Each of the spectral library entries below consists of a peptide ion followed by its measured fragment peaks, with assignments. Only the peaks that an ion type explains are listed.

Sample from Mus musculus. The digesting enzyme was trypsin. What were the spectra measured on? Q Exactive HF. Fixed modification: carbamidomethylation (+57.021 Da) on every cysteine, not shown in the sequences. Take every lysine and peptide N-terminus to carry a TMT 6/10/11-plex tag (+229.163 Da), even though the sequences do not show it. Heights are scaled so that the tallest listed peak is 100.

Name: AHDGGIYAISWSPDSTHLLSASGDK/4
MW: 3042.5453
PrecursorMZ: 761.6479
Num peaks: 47
110.07 29 immonium H
136.08 69 immonium Y
159.09 26 immonium W
201.12 5 int(IS)
207.11 7 int(YA-CO)
213.09 8 int(PD)
219.64 7 b2 2+
223.16 8 int(HL-CO)
230.17 47 whole tag
235.11 7 int(YA)
239.11 6 int(TH)
246.12 11 int(SW-CO)
251.15 10 int(HL)
274.12 10 int(SW)
277.15 10 b3 2+
300.12 8 int(SPD)
301.21 9 b1
305.66 23 b4 2+
326.15 5 int(STH)
334.17 100 b5 2+
376.28 67 y1
390.71 64 b6 2+
438.27 13 b2
439.23 5 int(STHL)
472.25 39 b7 2+
491.30 7 y2
507.77 20 b8 2+
538.23 14 int(PDSTH)
548.33 20 y3
553.29 25 b3
610.32 9 b4
635.36 31 y4
639.35 6 a5
651.31 13 int(PDSTHL)
667.34 86 b5
706.40 20 y5
752.43 27 a6
778.91 6 y13 2+
779.42 7 y13 2+ isotope
780.42 60 b6
793.43 56 y6
906.51 51 y7
915.49 5 a7
943.49 19 b7
1014.52 18 b8
1019.60 26 y8
1156.66 8 y9
Confidence: secure, 99%

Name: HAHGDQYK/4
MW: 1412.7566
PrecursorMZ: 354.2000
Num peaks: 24
101.07 5 immonium Q
110.07 78 immonium H
136.08 97 immonium Y
173.06 3 int(GD)
181.11 6 int(AH-CO)
184.12 5 b1 2+
195.09 4 int(HG)
209.10 6 int(AH)
230.17 57 whole tag
249.80 4 b5 3+
288.17 17 b3 2+
310.11 6 int(HGD)
316.68 15 b4 2+
339.23 9 a1
359.25 4 y1-NH3
365.19 2 b5-H2O 2+
367.23 40 b1
374.19 30 b5 2+
376.28 100 y1
410.27 9 a2
438.27 37 b2
539.34 6 y2
575.33 3 b3
747.38 4 b5
Confidence: probable, 90%

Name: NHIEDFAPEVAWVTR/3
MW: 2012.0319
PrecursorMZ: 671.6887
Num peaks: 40
102.06 6 immonium E
110.07 9 immonium H
120.08 36 immonium F
159.09 10 immonium W
175.12 17 y1
199.11 17 int(PE-CO)
201.12 4 int(VT)
227.10 29 int(PE)
230.17 31 whole tag
241.14 18 b2 2+
258.12 8 int(AW)
259.14 6 y2-NH3
276.17 6 y2
297.68 13 b3 2+
326.17 17 int(PEV)
344.21 26 b1
357.19 6 int(VAW)
358.16 4 int(IED)
362.20 30 b4 2+
375.24 6 y3
397.21 10 int(APEV)
410.71 5 b5-H2O 2+
419.72 65 b5 2+
453.28 24 a2
481.27 100 b2
493.25 5 b6 2+
561.32 12 y4
566.36 4 a3
583.29 4 int(PEVAW)
594.36 12 b3
632.35 19 y5
695.40 10 a4
723.40 38 b4
731.42 25 y6
838.43 33 b5
842.45 4 y7-H2O
860.47 16 y7
957.52 45 y8
985.49 5 b6
1028.55 7 y9
Confidence: secure, 99%